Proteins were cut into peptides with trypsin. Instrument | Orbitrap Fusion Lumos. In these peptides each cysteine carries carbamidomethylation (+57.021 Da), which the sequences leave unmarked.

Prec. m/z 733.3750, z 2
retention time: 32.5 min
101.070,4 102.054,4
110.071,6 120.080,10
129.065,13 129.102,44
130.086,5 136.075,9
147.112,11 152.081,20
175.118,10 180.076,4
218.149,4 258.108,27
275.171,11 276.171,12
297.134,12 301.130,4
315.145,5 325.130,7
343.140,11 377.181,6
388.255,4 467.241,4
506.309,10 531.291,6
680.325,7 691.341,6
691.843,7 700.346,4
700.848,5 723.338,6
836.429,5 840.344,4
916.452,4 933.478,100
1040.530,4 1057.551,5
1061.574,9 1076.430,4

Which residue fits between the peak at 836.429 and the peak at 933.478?
Taking the difference yields 97.049, in agreement with proline (P), residue mass 97.053.

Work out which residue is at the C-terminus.
Residue: arginine (R).

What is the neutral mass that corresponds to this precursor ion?
Subtract 1.00728 from the m/z and multiply the result by 2: 1464.735 Da.

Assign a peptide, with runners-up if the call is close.
1. GAEFKPTNDFALR: very high, 99%

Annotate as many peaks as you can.
* 933.478 = y8+
* 258.108 = b3+
* 129.065 = b2+
* 276.171 = int(FK)
* 506.309 = y4+
* 175.118 = y1+
* 120.080 = imm. F
* 1061.574 = y9+
* 531.291 = y9++
* 836.429 = y7+
* 467.241 = y8++
* 102.054 = imm. E
* 101.070 = a2+
* 916.452 = y8-NH3+

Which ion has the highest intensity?
You are looking at y8+ at m/z 933.478, which corresponds to the last 8 residues (PTNDFALR), charge 1+.